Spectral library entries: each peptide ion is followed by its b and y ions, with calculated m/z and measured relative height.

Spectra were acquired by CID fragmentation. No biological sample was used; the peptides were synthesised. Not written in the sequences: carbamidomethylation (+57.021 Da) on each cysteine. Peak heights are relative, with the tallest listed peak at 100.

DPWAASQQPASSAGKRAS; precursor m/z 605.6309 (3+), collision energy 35
| 213.087 | 3 | (b2)
| 231.145 | 1 | (y4(2+))
| 295.174 | 1 | (y6(2+))
| 333.188 | 1 | (y3)
| 338.690 | 1 | (y7(2+))
| 382.206 | 2 | (y8(2+))
| 399.166 | 14 | (b3)
| 461.283 | 1 | (y4)
| 466.251 | 8 | (y10(2+))
| 470.203 | 17 | (b4)
| 518.305 | 3 | (y5)
| 530.281 | 8 | (y11(2+))
| 541.241 | 15 | (b5)
| 589.342 | 5 | (y6)
| 594.310 | 11 | (y12(2+))
| 628.273 | 4 | (b6)
| 637.826 | 28 | (y13(2+))
| 673.345 | 100 | (y14(2+))
| 676.374 | 2 | (y7)
| 708.863 | 73 | (y15(2+))
| 741.852 | 1 | (b15(2+))
| 756.331 | 2 | (b7)
| 763.406 | 2 | (y8)
| 801.903 | 31 | (y16(2+))
| 834.443 | 1 | (y9)
| 850.429 | 1 | (y17(2+))
| 855.421 | 3 | (b17(2+))
| 884.390 | 2 | (b8)
| 931.496 | 4 | (y10)
| 981.442 | 1 | (b9)
| 1052.480 | 1 | (b10)
| 1059.554 | 1 | (y11)
| 1139.512 | 1 | (b11)
| 1187.613 | 1 | (y12)
| 1297.581 | 1 | (b13)
| 1345.682 | 1 | (y14)

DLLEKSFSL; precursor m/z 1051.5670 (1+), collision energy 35
| 342.202 | 15 | (b3)
| 366.202 | 1 | (y3)
| 453.234 | 4 | (y4)
| 471.245 | 46 | (b4)
| 581.329 | 45 | (y5)
| 599.340 | 18 | (b5)
| 686.372 | 71 | (b6)
| 710.372 | 29 | (y6)
| 823.456 | 24 | (y7)
| 833.440 | 100 | (b7)
| 920.472 | 88 | (b8)
| 936.540 | 39 | (y8)

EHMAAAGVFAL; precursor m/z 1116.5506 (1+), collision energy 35
| 350.207 | 1 | (y3)
| 398.149 | 3 | (b3)
| 449.276 | 1 | (y4)
| 469.186 | 1 | (b4)
| 506.297 | 1 | (y5)
| 540.224 | 10 | (b5)
| 577.334 | 3 | (y6)
| 611.261 | 20 | (b6)
| 648.372 | 6 | (y7)
| 668.282 | 19 | (b7)
| 719.409 | 5 | (y8)
| 767.350 | 100 | (b8)
| 850.449 | 6 | (y9)
| 914.419 | 68 | (b9)
| 985.456 | 96 | (b10)
| 987.508 | 1 | (y10)

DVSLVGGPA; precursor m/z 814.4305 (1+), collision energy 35
| 244.129 | 1 | (y3)
| 301.151 | 2 | (y4)
| 302.135 | 2 | (b3)
| 400.219 | 13 | (y5)
| 415.219 | 16 | (b4)
| 513.303 | 16 | (y6)
| 514.287 | 51 | (b5)
| 571.309 | 24 | (b6)
| 600.335 | 32 | (y7)
| 628.330 | 100 | (b7)
| 699.404 | 10 | (y8)
| 725.383 | 66 | (b8)

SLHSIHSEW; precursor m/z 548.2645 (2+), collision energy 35
| 201.123 | 3 | (b2)
| 205.097 | 23 | (y1)
| 213.111 | 1 | (b4(2+))
| 334.140 | 2 | (y2)
| 336.161 | 1 | (y5(2+))
| 338.182 | 27 | (b3)
| 379.677 | 1 | (y6(2+))
| 381.698 | 7 | (b7(2+))
| 421.172 | 8 | (y3)
| 425.214 | 8 | (b4)
| 446.220 | 93 | (b8(2+))
| 448.206 | 100 | (y7(2+))
| 504.749 | 3 | (y8(2+))
| 558.231 | 9 | (y4)
| 671.315 | 5 | (y5)
| 675.357 | 24 | (b6)
| 758.347 | 30 | (y6)
| 762.389 | 9 | (b7)
| 891.432 | 29 | (b8)
| 895.406 | 15 | (y7)
| 1008.490 | 1 | (y8)

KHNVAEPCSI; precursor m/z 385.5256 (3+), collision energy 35
| 110.071 | 1 | (imm(H))
| 132.102 | 5 | (y1)
| 190.606 | 1 | (b3(2+))
| 219.134 | 6 | (y2)
| 240.140 | 1 | (b4(2+))
| 266.161 | 1 | (b2)
| 275.658 | 1 | (b5(2+))
| 340.180 | 1 | (b6(2+))
| 379.165 | 1 | (y3)
| 380.204 | 1 | (b3)
| 388.706 | 1 | (b7(2+))
| 468.721 | 33 | (b8(2+))
| 476.217 | 1 | (y4)
| 479.272 | 1 | (b4)
| 512.237 | 100 | (b9(2+))
| 550.310 | 1 | (b5)
| 605.260 | 1 | (y5)
| 676.297 | 1 | (y6)
| 679.352 | 1 | (b6)
| 776.405 | 1 | (b7)
| 889.408 | 1 | (y8)
| 936.436 | 1 | (b8)

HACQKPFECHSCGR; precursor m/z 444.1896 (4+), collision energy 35
| 175.119 | 1 | (y1)
| 185.071 | 1 | (b3(2+))
| 196.589 | 1 | (y3(2+))
| 206.092 | 1 | (y5(3+))
| 209.101 | 11 | (b5(3+))
| 209.103 | 11 | (b2)
| 232.140 | 4 | (y2)
| 240.105 | 14 | (y4(2+))
| 241.452 | 2 | (b6(3+))
| 249.100 | 1 | (b4(2+))
| 259.436 | 2 | (y6(3+))
| 290.474 | 1 | (b7(3+))
| 302.450 | 1 | (y7(3+))
| 308.635 | 5 | (y5(2+))
| 313.147 | 2 | (b5(2+))
| 351.473 | 6 | (y8(3+))
| 361.674 | 3 | (b6(2+))
| 369.134 | 7 | (b3)
| 383.824 | 32 | (y9(3+))
| 386.832 | 2 | (b9(3+))
| 388.650 | 27 | (y6(2+))
| 392.171 | 10 | (y3)
| 432.518 | 15 | (b10(3+))
| 435.208 | 31 | (b7(2+))
| 453.171 | 3 | (y7(2+))
| 461.529 | 4 | (b11(3+))
| 469.208 | 2 | (y11(3+))
| 479.203 | 30 | (y4)
| 497.193 | 24 | (b4)
| 499.729 | 15 | (b8(2+))
| 514.873 | 1 | (b12(3+))
| 526.705 | 12 | (y8(2+))
| 533.880 | 4 | (b13(3+))
| 546.231 | 15 | (y13(3+))
| 575.232 | 100 | (y9(2+))
| 579.745 | 7 | (b9(2+))
| 616.262 | 4 | (y5)
| 625.287 | 9 | (b5)
| 639.279 | 2 | (y10(2+))
| 648.274 | 4 | (b10(2+))
| 691.790 | 1 | (b11(2+))
| 722.340 | 1 | (b6)
| 776.293 | 3 | (y6)
| 783.324 | 1 | (y12(2+))
| 869.409 | 1 | (b7)
| 905.335 | 3 | (y7)
| 998.451 | 1 | (b8)
| 1052.404 | 1 | (y8)

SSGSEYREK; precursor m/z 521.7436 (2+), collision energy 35
| 147.113 | 2 | (y1)
| 175.071 | 26 | (b2)
| 232.093 | 2 | (b3)
| 276.155 | 15 | (y2)
| 298.164 | 3 | (y4(2+))
| 319.125 | 7 | (b4)
| 384.170 | 4 | (b7(2+))
| 406.201 | 30 | (y6(2+))
| 432.257 | 20 | (y3)
| 434.712 | 100 | (y7(2+))
| 448.167 | 15 | (b5)
| 448.691 | 15 | (b8(2+))
| 478.228 | 49 | (y8(2+))
| 595.320 | 48 | (y4)
| 611.231 | 4 | (b6)
| 724.362 | 30 | (y5)
| 767.332 | 17 | (b7)
| 811.394 | 20 | (y6)
| 868.416 | 44 | (y7)
| 896.374 | 36 | (b8)
| 955.448 | 1 | (y8)

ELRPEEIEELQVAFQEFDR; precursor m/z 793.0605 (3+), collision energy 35
| 243.134 | 1 | (b2)
| 283.632 | 1 | (y4(2+))
| 290.146 | 6 | (y2)
| 313.169 | 1 | (b5(2+))
| 377.690 | 1 | (b6(2+))
| 399.235 | 3 | (b3)
| 421.196 | 1 | (y6(2+))
| 434.232 | 1 | (b7(2+))
| 437.214 | 12 | (y3)
| 456.714 | 1 | (y7(2+))
| 496.288 | 1 | (b4)
| 498.753 | 1 | (b8(2+))
| 506.248 | 5 | (y8(2+))
| 563.275 | 9 | (b9(2+))
| 566.257 | 27 | (y4)
| 570.278 | 3 | (y9(2+))
| 619.817 | 23 | (b10(2+))
| 625.330 | 1 | (b5)
| 626.820 | 2 | (y10(2+))
| 683.846 | 38 | (b11(2+))
| 691.341 | 2 | (y11(2+))
| 694.315 | 25 | (y5)
| 733.380 | 100 | (b12(2+))
| 755.862 | 3 | (y12(2+))
| 768.899 | 91 | (b13(2+))
| 812.404 | 1 | (y13(2+))
| 841.384 | 53 | (y6)
| 842.433 | 61 | (b14(2+))
| 867.457 | 3 | (b7)
| 912.421 | 59 | (y7)
| 941.447 | 1 | (y15(2+))
| 989.973 | 1 | (y16(2+))
| 996.500 | 4 | (b8)
| 1011.489 | 19 | (y8)
| 1068.024 | 3 | (y17(2+))
| 1124.566 | 1 | (y18(2+))
| 1125.542 | 8 | (b9)
| 1139.548 | 9 | (y9)
| 1238.626 | 4 | (b10)
| 1252.632 | 1 | (y10)
| 1366.685 | 3 | (b11)
| 1381.675 | 1 | (y11)
| 1465.753 | 2 | (b12)
| 1510.717 | 1 | (y12)
| 1536.790 | 1 | (b13)